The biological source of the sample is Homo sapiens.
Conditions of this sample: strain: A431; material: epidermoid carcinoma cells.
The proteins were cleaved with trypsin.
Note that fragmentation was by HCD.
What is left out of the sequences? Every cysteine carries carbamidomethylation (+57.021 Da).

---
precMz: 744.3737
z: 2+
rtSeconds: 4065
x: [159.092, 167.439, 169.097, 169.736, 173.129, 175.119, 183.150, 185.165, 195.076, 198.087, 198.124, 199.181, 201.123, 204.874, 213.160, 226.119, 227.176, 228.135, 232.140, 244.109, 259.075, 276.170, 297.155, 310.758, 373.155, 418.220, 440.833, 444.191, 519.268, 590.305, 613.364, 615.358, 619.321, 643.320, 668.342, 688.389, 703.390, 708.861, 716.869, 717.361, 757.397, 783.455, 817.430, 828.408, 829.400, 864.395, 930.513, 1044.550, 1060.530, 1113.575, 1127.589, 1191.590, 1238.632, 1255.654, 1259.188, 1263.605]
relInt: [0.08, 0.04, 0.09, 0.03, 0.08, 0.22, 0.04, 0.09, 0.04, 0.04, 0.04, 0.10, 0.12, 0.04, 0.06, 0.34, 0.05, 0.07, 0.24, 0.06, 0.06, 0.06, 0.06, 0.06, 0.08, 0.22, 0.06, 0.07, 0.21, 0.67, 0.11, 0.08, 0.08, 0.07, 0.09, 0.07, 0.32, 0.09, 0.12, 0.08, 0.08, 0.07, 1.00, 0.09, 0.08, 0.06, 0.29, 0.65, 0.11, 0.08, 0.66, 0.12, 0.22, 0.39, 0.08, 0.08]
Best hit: APQM[Oxidation]NINIATWGR
Confidence in the match: 99%
Competing matches: nothing close
Precursor error: -1.5 ppm
Matched intensity: 70%
Cleavages seen: 12 of 12
Precursor neutral mass: 1486.733 Da
Stretches of unproven order: none
What each peak is:
m/z 175.119: y1
m/z 232.140: y2
m/z 418.220: y3
m/z 519.268: y4
m/z 590.305: y5
m/z 703.390: y6
m/z 817.430: y7
m/z 930.513: y8
m/z 1044.550: y9
m/z 1191.590: y10
m/z 708.861: y12++
m/z 169.097: b2
m/z 297.155: b3
m/z 444.191: b4
m/z 1127.589: y10-CH4SO
m/z 1255.654: y11-CH4SO
m/z 198.124: int(PQ-CO)
m/z 226.119: int(PQ)
m/z 228.135: int(NI)
m/z 244.109: int(WG)
m/z 373.155: int(PQM[Oxidation])
m/z 159.092: immonium W